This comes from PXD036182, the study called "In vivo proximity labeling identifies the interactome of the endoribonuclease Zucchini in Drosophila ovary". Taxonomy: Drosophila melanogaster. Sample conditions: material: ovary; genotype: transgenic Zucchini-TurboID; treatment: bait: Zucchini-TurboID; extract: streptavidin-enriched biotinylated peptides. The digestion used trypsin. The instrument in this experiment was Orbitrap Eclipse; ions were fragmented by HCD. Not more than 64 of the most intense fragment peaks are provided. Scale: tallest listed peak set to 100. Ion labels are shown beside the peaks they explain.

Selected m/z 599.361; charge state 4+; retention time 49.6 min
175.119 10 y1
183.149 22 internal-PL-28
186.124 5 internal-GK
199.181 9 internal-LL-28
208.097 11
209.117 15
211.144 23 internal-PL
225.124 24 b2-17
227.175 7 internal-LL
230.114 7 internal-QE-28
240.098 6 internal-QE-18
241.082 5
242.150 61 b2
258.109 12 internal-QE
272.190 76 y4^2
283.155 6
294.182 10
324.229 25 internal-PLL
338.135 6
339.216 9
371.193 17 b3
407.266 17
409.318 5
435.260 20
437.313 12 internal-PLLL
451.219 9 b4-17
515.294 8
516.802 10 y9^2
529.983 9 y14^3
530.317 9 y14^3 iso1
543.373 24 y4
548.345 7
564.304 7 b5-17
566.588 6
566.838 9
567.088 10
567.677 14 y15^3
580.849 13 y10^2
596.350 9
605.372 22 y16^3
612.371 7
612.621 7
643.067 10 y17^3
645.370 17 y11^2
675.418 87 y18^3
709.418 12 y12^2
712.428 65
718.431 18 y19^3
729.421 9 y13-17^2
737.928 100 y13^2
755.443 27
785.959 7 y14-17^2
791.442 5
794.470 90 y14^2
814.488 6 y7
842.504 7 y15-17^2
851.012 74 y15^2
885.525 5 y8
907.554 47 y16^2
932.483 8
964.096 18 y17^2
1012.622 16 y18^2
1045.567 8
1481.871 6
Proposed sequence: LQEPLLLLGKEKFAGVDIRVR, probability 0.99
Molecular formula: C110H188N30O29; Calculated mass: 2393.4159 Da; Intensity explained: 77%; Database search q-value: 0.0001; Protein: Small ribosomal subunit protein uS9 (RpS16, Q9W237); Taxon: Drosophila melanogaster; Observed mass: 2393.415 Da